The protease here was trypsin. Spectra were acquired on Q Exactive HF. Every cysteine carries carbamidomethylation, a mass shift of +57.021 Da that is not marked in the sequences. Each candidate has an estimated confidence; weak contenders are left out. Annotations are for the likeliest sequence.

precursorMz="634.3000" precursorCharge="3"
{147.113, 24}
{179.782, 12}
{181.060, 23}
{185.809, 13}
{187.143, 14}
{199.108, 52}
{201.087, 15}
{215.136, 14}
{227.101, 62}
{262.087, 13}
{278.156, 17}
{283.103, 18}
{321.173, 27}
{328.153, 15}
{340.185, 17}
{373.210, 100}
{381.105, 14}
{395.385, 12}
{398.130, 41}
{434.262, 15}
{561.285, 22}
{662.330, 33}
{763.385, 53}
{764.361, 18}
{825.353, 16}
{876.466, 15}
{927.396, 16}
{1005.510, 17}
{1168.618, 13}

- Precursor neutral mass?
  1899.878 Da [(m/z − 1.00728) × 3].

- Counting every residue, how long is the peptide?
  Its length is 17 residues.

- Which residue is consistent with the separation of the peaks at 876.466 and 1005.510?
  Peak-to-peak difference 129.044; matches glutamate (E), residue mass 129.043.

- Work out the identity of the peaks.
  {"y3": 373.210, "internal PE": 227.101, "y7": 763.385, "internal TP": 199.108, "y6": 662.330, "y1": 147.113, "y5": 561.285, "y9": 1005.510, "b7": 825.353, "internal AE": 201.087, "y8": 876.466, "internal TPE": 328.153, "b2": 262.087}

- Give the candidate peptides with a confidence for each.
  {"NM(+15.99)TSLDFAEITTSTPEK": "near certain"}

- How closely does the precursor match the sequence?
  The error is +0.5 ppm, given a calculated m/z of 634.2997.

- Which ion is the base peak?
  m/z 373.210 represents y3, namely the last 3 residues (PEK), charge 1+.

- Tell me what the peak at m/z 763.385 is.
  At m/z 763.385: y7, corresponding to the last 7 residues (TTSTPEK), charge 1+.

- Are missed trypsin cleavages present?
  No site was missed.